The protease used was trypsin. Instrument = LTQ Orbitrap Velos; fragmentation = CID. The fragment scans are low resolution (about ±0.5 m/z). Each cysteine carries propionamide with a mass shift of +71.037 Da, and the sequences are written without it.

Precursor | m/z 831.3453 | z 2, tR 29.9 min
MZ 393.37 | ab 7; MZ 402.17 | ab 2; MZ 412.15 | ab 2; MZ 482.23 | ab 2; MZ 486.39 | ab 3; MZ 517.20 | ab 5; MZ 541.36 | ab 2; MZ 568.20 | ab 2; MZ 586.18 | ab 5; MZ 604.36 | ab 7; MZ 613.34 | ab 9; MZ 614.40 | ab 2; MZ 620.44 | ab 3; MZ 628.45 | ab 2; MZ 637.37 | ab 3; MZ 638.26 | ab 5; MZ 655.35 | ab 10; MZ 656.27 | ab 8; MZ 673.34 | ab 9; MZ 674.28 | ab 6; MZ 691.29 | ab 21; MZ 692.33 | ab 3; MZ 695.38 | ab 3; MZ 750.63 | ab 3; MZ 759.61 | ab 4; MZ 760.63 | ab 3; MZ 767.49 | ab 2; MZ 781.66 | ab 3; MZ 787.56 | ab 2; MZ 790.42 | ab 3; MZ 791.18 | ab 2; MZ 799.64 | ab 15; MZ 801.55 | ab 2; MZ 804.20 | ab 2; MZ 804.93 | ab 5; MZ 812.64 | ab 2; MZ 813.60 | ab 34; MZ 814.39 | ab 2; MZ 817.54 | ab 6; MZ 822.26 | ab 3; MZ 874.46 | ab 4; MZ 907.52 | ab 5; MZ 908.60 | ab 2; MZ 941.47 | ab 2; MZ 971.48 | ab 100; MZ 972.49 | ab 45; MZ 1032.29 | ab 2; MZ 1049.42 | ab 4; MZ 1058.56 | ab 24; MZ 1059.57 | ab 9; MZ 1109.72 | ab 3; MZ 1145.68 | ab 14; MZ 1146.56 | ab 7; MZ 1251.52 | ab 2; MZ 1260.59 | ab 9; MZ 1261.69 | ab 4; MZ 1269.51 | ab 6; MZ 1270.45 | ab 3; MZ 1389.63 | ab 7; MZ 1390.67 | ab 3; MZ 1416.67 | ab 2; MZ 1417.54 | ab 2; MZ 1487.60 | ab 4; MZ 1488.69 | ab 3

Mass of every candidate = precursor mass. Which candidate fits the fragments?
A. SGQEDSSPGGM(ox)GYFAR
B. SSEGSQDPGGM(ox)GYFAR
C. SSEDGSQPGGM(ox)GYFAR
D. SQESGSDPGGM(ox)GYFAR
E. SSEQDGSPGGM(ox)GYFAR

The answer is A.

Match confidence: 99%
Peak annotations:
mz,ion
393.37,y3
402.17,b4
486.39,y9++
517.20,b5
586.18,b6-H2O
604.36,b6
613.34,y5
614.40,y5 M+1
673.34,b7-H2O
691.29,b7
692.33,b7 M+1
695.38,y13++
817.54,y7
971.48,y9
972.49,y9 M+1
1049.42,b11
1058.56,y10
1059.57,y10 M+1
1145.68,y11
1146.56,y11 M+1
1251.52,b13-H2O
1260.59,y12
1261.69,y12 M+1
1269.51,b13
1270.45,b13 M+1
1389.63,y13
1390.67,y13 M+1
1416.67,b14
1417.54,b14 M+1
1487.60,b15
1488.69,b15 M+1